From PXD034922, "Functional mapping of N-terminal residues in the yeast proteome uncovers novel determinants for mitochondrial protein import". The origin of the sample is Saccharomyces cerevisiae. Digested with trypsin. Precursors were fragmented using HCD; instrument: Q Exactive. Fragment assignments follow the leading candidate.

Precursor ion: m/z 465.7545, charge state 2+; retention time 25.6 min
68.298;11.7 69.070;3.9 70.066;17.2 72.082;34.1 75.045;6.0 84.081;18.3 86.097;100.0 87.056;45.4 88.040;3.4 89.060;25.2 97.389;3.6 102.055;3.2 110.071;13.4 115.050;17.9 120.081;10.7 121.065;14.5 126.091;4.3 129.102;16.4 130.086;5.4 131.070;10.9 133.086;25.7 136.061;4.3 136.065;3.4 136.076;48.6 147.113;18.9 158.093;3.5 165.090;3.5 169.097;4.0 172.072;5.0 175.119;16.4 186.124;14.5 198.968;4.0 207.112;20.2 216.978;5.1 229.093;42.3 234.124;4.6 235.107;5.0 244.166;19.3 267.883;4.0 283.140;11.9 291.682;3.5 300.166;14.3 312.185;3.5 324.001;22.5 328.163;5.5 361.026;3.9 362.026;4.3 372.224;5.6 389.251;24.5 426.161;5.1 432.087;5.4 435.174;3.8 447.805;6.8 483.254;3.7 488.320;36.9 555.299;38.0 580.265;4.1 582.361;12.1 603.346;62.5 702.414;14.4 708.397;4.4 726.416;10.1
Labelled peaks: 72.082 (imm(V)) | 86.097 (imm(L/I)) | 87.056 (a2) | 88.040 (imm(D)) | 115.050 (b2) | 158.093 (y1-NH3) | 172.072 (int. GN) | 175.119 (y1) | 229.093 (b3) | 300.166 (a4) | 328.163 (b4) | 372.224 (y3-NH3) | 389.251 (y3) | 426.161 (b5-NH3) | 488.320 (y4) | 603.346 (y5) | 702.414 (y6)
Proposed peptide: GGNVDVTLR
Probability: 0.99
Alternatives: none in contention
Mods: none; Calculated monoisotopic mass: 929.4930 Da; Precursor error: +1.5 ppm; Matched intensity: 47%; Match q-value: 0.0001; From protein: Helicase SEN1 (SEN1, Q00416); Taxon: Saccharomyces cerevisiae; Stretches of unproven order: T7-L8